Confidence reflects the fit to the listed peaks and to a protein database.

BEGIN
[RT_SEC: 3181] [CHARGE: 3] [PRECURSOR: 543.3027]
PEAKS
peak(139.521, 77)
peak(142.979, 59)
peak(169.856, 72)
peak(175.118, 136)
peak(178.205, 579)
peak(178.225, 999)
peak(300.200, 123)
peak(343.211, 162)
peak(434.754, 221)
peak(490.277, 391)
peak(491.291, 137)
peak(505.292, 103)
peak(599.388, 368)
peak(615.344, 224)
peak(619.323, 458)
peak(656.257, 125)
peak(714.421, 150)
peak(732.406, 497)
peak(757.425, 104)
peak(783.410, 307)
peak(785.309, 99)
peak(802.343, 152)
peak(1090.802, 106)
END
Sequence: GRPTK[+114.0429]EILEFPAR (near certain)
Bond coverage: 6 of 12; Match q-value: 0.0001; Protein match: Dedicator of cytokinesis protein 6 (DOCK6, Q96HP0); Taxon: Homo sapiens; Measured neutral mass: 1626.886 Da; Stretches of unproven order: G1-E6, P11-A12
Fragment annotation: 175.118 [y1+], 343.211 [y3+], 490.277 [y4+], 505.292 [b8++], 619.323 [y5+], 732.406 [y6+], 783.410 [b6+]

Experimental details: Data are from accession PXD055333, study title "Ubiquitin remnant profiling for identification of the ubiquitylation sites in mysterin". This one is from Homo sapiens. Sample details: strain: HEK293T; material: cells; genotype: mysterin RING finger mutant (H4014N) overexpression; extract: K-ε-GG ubiquitin remnant peptide enrichment. Cleaved with trypsin. Instrument used: Orbitrap Fusion Lumos. Fragmentation used: HCD.